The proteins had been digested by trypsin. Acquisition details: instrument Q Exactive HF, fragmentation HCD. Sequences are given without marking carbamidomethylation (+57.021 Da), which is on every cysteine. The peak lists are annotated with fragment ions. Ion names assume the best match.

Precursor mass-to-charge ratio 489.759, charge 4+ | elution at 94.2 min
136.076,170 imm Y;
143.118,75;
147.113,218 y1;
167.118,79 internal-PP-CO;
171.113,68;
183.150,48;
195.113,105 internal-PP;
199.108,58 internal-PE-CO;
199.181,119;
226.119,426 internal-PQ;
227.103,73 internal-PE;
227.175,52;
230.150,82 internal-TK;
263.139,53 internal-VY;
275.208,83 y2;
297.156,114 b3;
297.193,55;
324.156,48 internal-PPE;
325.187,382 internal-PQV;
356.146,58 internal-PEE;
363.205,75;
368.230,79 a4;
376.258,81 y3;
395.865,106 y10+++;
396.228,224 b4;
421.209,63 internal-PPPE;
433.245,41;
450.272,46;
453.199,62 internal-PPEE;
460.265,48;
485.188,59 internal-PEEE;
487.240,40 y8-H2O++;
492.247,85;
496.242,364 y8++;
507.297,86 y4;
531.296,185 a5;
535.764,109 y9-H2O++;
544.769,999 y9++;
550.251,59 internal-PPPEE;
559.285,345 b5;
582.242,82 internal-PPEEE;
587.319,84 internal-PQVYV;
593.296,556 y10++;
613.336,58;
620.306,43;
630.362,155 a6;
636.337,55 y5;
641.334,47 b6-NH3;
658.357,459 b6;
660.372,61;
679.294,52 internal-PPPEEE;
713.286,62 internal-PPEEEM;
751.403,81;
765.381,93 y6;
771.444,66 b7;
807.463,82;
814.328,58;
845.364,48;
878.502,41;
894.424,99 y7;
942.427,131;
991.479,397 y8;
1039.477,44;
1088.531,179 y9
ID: APQVYVLPPPEEEMTKK - 99%
Molecular formula: C89H142N20O27S
Calculated mass: 1955.0074 Da
Neutral mass: 1955.007 Da
Order not fixed by the main ion series: A1-Q3